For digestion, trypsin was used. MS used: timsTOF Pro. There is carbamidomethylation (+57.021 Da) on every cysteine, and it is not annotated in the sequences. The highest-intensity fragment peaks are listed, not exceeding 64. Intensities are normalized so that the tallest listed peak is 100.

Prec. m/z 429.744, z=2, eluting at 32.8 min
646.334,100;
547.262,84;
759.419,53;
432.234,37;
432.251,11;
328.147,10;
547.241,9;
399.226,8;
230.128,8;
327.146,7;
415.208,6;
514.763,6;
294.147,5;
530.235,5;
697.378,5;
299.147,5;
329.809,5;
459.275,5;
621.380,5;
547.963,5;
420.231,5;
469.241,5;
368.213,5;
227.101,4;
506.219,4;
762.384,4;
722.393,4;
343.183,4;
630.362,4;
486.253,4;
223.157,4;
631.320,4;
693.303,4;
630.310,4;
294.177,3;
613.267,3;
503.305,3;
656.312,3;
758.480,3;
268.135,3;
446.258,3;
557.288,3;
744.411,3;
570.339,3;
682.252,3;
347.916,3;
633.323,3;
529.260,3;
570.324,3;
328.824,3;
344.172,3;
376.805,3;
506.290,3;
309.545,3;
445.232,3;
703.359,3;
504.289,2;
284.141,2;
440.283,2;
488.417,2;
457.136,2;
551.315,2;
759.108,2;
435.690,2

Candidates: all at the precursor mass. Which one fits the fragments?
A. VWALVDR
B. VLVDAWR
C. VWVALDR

Option B.

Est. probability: 0.99
Annotated peaks:
y2-NH3: 344.172
internal-LVDA: 399.226
y3-NH3: 415.208
y3: 432.234
y4-H2O: 529.260
y4-NH3: 530.235
y4: 547.262
y5: 646.334
y6: 759.419